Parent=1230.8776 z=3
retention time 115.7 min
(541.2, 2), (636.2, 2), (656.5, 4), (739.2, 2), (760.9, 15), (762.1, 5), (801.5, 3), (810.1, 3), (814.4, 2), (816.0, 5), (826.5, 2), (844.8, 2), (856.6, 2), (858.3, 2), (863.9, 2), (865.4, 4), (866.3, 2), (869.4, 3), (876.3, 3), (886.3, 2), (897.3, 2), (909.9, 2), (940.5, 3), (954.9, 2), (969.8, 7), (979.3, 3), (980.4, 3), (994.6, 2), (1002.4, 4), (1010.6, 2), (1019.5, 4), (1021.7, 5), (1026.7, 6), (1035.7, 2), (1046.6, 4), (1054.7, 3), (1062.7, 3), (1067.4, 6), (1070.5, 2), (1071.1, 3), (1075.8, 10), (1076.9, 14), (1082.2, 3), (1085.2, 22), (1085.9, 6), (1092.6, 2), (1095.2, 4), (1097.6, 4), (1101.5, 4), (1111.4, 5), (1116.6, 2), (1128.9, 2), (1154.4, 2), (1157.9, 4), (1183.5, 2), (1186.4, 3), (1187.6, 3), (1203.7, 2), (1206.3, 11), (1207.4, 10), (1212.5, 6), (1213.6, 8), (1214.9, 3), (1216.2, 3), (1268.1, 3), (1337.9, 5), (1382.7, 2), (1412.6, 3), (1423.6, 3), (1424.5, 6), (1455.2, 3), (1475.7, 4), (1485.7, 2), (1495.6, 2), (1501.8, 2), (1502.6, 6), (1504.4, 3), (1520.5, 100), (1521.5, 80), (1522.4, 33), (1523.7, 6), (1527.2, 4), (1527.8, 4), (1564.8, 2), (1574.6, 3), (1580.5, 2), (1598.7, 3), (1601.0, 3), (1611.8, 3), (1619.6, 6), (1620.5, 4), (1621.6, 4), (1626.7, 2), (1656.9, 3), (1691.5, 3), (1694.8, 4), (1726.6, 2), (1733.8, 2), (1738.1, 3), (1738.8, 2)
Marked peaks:
* 541.2 = b4
* 1075.8 = b19-18(2+)
* 1076.9 = b19-17(2+)
* 1085.2 = b19(2+)
* 1212.5 = b10
* 1527.8 = b13
* 1598.7 = b14
* 1621.6 = y16
* 1726.6 = b15
Rank 1: TLYYQNTRDGAEDAQDDLVPSIQDDGCESGACKI (very likely)
Formula: C152H236N42O61S2
Calculated monoisotopic mass: 3689.6097 Da
Bonds covered: 7 of 33
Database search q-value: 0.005
Protein: Ribonucleoside-diphosphate reductase 1 subunit alpha (nrdA, P00452)
Position in protein: 728-761
Measured neutral mass: 3689.611 Da

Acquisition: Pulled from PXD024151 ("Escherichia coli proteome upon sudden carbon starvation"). The analysed material came from Escherichia coli. Experimental condition: material: cells. Digest: trypsin. The measurements used LTQ Orbitrap Elite as the mass spectrometer and CID for fragmentation. MS2 resolution: low (0.5 m/z tolerance).